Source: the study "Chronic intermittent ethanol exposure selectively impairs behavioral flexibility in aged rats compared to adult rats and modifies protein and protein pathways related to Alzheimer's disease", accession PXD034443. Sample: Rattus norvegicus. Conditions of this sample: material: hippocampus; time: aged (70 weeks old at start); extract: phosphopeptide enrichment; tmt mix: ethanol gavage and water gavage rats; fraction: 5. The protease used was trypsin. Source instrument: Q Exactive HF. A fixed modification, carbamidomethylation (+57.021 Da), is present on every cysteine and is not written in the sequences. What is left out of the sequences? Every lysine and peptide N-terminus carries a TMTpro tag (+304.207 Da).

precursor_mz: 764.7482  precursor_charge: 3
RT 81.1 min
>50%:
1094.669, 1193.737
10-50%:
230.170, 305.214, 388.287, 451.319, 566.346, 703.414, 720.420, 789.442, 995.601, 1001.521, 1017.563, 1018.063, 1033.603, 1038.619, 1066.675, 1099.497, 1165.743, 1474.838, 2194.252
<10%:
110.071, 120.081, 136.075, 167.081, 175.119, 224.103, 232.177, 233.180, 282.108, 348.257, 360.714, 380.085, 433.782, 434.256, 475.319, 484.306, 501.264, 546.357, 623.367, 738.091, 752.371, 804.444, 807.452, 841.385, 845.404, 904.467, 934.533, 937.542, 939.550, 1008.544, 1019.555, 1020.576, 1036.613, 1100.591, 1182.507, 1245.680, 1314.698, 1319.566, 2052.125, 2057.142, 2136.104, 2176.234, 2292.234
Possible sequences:
- EKEVVPDS(+79.97)PGDK, probability 99%
Modified residues: phosphorylation on S8; Formula: C79[13C]21H166N17[15N]6O34P; Bond coverage: 10 of 11; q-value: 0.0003; Stretches of unproven order: P6-D7
Ions assigned: whole tag at 305.214; y(4)²⁺ at 360.714; internal-PDS(+79.97) at 380.085; b(2)²⁺ at 433.782; b(1) at 434.256; y(1) at 451.319; y(7)-H3PO4²⁺ at 501.264; y(2) at 566.346; y(3) at 623.367; b(7)²⁺ at 703.414; y(4) at 720.420; y(5)-H3PO4 at 789.442; y(6)-H3PO4 at 904.467; b(3) at 995.601; y(7)-H3PO4 at 1001.521; a(4) at 1066.675; b(4) at 1094.669; y(7) at 1099.497; y(8)-H3PO4 at 1100.591; a(5) at 1165.743; b(5) at 1193.737; b(8)-H3PO4 at 1474.838; precursor at 2292.234